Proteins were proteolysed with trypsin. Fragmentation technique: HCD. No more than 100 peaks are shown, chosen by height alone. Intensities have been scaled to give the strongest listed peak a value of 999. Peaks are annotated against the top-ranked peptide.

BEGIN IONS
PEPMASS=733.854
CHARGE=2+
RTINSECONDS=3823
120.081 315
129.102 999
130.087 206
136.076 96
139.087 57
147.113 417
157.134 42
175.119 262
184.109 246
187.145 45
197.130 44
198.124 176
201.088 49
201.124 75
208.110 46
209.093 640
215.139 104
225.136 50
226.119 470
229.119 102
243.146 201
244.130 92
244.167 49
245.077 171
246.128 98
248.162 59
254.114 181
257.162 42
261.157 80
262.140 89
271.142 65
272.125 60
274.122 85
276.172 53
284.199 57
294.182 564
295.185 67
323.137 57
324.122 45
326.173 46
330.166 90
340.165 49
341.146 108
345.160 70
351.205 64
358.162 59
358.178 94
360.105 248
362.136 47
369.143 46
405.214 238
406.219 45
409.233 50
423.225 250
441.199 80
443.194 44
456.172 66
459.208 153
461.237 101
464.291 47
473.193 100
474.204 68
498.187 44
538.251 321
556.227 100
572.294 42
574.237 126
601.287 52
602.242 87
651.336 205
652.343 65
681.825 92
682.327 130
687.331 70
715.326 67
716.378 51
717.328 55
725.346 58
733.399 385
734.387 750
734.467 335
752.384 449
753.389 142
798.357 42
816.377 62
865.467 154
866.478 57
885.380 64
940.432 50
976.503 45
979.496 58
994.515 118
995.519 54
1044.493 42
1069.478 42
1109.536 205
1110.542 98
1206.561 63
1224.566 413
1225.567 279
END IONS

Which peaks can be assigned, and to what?
y1 +K (147.113) | y2 +F (294.182) | y3 +E (423.225) | y4 +D (538.251) | y5 +L (651.336) | y6 +T (752.384) | y7 +I (865.467) | y8 +Q(deam) (994.515) | y9 +D (1109.536) | y10 +D (1224.566) | b2 +NK (243.146) | b5 +DDQ(deam) (602.242) | b6 +I (715.326) | b7 +T (816.377) | b9 +LD (1044.493) | y1-H2O (129.102) | y1-NH3 (130.087) | y2-H2O (276.172) | y3-H2O (405.214) | y8-H2O (976.503) | y10-H2O (1206.561) | b2-H2O (225.136) | b2-NH3 (226.119) | b3-H2O (340.165) | b3-NH3 (341.146) | b4-NH3 (456.172) | b7-H2O (798.357) | a6 (687.331) | precursor-NH3++ (725.346) | internal IT-CO (187.145) | internal IT-H2O (197.130) | internal LD-CO (201.124) | internal IT (215.139) | internal LD (229.119) | internal KD (244.130) | internal DQ(deam) (245.077) | internal TLD (330.166) | internal DQ(deam)I (358.162) | internal DDQ(deam) (360.105) | internal DQ(deam)IT (459.208) | imm F (120.081) | y2 M+1 (295.185) | y3-H2O M+1 (406.219) | y5 M+1 (652.343) | y6 M+1 (753.389) | y8 M+1 (995.519) | y9 M+1 (1110.542) | y10 M+1 (1225.567)

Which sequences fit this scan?
NKDDQ(deam)ITLDEFK (confident, 99%)

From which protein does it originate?
Visinin-like protein 1 (VSNL1, P62760), residues 161 to 172.